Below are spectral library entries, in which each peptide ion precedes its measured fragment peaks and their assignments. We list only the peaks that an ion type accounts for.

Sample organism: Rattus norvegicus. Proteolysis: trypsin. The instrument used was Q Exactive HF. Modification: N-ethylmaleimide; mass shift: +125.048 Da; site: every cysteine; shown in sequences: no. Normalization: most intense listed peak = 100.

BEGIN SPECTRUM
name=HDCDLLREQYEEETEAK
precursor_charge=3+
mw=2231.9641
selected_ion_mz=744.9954
* (200.139, 30) y2-H2O
* (201.123, 47) y2-NH3
* (218.150, 100) y2
* (241.081, 9) b3²⁺
* (253.093, 86) b2
* (329.181, 20) y3-H2O
* (347.191, 9) y3
* (448.241, 16) y4
* (577.279, 12) y5
* (596.174, 21) b4
* (618.274, 14) b9²⁺
* (699.813, 14) b10²⁺
* (700.311, 15) b10²⁺+i
* (706.327, 17) y6
* (709.252, 9) b5
* (738.990, 14) precursor-H2O³⁺
* (764.328, 30) b11²⁺
* (764.829, 33) b11²⁺+i
* (819.403, 16) y13²⁺
* (822.346, 14) b6
* (828.846, 37) b12²⁺
* (893.366, 41) b13²⁺
* (934.894, 35) b14-H2O²⁺
* (943.895, 20) b14²⁺
* (990.940, 34) y15²⁺
* (999.419, 14) b15-H2O²⁺
* (1008.429, 23) b15²⁺
* (1043.933, 10) b16²⁺
* (1048.457, 63) y16²⁺
END SPECTRUM
Estimated confidence: very strong, 99%

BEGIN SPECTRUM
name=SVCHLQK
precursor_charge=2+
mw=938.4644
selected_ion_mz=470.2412
* (72.081, 35) immonium V
* (84.045, 4) immonium Q-NH3
* (84.081, 18) immonium K-NH3
* (86.097, 15) immonium L/I
* (101.071, 3) immonium Q
* (101.108, 1) immonium K
* (110.072, 9) immonium H
* (129.102, 29) y1-H2O
* (130.086, 11) y1-NH3
* (147.113, 17) y1
* (159.113, 100) a2
* (187.108, 12) b2
* (257.160, 3) y2-H2O
* (258.145, 7) y2-NH3
* (263.158, 2) y4²⁺
* (275.172, 4) y2
* (368.676, 2) y5-NH3²⁺
* (377.188, 7) y5²⁺
* (388.254, 9) y3
* (426.723, 3) y6²⁺
* (479.207, 15) int(CHL)
* (524.227, 2) a4
* (525.311, 6) y4
* (552.224, 3) b4
* (607.263, 5) int(CHLQ)
* (637.313, 2) a5
* (665.313, 12) b5
* (753.370, 15) y5
END SPECTRUM
Estimated confidence: very strong, 99%